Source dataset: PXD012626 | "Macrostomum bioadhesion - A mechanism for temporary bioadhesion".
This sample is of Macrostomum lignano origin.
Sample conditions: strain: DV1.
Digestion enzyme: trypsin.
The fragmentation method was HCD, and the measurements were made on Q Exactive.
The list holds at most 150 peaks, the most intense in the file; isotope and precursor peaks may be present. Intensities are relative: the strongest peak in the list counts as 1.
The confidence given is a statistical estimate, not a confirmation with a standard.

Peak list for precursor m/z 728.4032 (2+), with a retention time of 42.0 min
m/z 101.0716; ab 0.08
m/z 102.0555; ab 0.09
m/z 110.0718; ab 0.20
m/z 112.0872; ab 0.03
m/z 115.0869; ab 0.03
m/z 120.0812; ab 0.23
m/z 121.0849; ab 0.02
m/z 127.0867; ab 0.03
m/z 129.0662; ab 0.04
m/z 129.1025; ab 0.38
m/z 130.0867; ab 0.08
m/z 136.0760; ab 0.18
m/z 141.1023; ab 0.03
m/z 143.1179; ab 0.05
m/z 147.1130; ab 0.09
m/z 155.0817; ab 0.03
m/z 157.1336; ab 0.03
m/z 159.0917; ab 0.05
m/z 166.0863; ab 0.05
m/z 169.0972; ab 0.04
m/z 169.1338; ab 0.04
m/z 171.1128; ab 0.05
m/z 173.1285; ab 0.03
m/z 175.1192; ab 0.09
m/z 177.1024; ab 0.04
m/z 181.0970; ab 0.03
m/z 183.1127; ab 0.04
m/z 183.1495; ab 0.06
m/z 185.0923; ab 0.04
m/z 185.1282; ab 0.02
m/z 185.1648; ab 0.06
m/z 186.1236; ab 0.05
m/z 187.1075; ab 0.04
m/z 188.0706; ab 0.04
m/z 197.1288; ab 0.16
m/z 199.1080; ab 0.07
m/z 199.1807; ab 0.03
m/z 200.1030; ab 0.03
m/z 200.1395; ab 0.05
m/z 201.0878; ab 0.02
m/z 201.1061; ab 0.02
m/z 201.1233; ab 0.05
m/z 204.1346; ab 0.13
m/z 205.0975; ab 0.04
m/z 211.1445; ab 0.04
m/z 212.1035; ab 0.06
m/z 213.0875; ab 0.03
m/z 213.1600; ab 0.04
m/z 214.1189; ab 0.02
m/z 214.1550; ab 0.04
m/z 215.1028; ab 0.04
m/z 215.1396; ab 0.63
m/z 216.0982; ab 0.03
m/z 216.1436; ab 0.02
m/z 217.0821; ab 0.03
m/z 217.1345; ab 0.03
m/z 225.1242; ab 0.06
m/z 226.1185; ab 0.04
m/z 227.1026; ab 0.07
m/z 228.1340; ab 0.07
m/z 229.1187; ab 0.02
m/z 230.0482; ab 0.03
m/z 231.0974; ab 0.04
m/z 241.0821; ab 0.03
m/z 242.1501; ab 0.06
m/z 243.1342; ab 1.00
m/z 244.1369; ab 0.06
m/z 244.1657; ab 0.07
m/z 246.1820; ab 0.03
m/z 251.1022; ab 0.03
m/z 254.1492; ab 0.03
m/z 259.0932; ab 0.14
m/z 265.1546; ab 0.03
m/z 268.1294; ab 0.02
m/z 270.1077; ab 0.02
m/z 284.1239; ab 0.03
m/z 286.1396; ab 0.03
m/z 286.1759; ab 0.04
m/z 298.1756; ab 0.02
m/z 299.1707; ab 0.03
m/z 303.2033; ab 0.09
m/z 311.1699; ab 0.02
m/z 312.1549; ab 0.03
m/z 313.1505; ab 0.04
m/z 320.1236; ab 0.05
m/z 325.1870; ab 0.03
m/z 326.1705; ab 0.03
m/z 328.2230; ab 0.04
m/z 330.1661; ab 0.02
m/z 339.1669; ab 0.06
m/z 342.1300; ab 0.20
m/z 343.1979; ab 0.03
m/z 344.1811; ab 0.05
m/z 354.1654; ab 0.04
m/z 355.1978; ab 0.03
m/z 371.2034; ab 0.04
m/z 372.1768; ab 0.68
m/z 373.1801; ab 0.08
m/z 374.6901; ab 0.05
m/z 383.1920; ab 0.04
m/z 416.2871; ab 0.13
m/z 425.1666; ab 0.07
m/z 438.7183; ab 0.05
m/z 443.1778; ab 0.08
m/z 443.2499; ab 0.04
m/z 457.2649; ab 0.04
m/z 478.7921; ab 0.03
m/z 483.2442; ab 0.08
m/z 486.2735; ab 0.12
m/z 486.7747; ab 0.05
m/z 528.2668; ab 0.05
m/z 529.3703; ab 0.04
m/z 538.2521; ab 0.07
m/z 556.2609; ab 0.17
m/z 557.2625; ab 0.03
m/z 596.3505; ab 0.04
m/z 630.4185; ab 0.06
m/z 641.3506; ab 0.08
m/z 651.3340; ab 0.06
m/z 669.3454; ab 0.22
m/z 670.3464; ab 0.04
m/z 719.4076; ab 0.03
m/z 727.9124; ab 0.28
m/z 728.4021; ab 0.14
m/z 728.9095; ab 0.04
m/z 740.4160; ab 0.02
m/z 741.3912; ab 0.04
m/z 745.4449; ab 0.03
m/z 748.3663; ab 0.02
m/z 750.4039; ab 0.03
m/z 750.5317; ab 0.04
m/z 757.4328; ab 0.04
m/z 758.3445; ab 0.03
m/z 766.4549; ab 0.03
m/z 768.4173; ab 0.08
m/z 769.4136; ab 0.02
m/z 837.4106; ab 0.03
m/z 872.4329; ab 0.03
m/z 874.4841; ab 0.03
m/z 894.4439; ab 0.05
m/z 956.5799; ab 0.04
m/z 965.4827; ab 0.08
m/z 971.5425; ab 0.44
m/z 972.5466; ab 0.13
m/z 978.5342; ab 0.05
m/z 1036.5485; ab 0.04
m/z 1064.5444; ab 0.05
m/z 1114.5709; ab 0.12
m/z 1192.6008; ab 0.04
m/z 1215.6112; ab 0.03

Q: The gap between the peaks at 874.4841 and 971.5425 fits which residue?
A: The difference is 97.0584, which corresponds to proline (P), residue mass 97.0528.

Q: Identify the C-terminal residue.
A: Lysine, i.e. K.

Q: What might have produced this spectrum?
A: IEEIPEDTLLVGK, secure, 99%

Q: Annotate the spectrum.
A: 102.0555 -> imm E; 129.1025 -> y1-H2O; 130.0867 -> y1-NH3; 147.1130 -> y1; 183.1495 -> int(IP-CO); 185.1648 -> int(LV-CO); 186.1236 -> y2-H2O; 187.1075 -> y2-NH3; 199.1080 -> int(PE-CO); 204.1346 -> y2; 211.1445 -> int(IP); 213.1600 -> int(LV); 215.1396 -> a2; 216.1436 -> a2 13C; 217.0821 -> int(DT); 225.1242 -> b2-H2O; 227.1026 -> int(PE); 231.0974 -> int(EE-CO); 241.0821 -> int(EE-H2O); 243.1342 -> b2; 244.1369 -> b2 13C; 259.0932 -> int(EE); 286.1759 -> y3-NH3; 303.2033 -> y3; 312.1549 -> int(DTL-H2O); 328.2230 -> int(TLL); 330.1661 -> int(DTL); 342.1300 -> int(PED); 344.1811 -> a3; 354.1654 -> b3-H2O; 372.1768 -> b3; 373.1801 -> b3 13C; 416.2871 -> y4; 443.1778 -> int(PEDT); 443.2499 -> int(DTLL); 486.2735 -> y9²⁺; 486.7747 -> y9²⁺ 13C; 529.3703 -> y5; 556.2609 -> int(PEDTL); 557.2625 -> int(PEDTL) 13C; 630.4185 -> y6; 669.3454 -> int(PEDTLL); 670.3464 -> int(PEDTLL) 13C; 728.4021 -> prec²⁺; 728.9095 -> prec²⁺ 13C; 745.4449 -> y7; 874.4841 -> y8; 971.5425 -> y9; 972.5466 -> y9 13C

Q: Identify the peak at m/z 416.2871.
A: m/z 416.2871 is identified as y4, representing the last 4 residues (LVGK), charge 1+.

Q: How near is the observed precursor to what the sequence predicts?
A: The calculated m/z comes out at 728.4007, for an error of +3.4 ppm.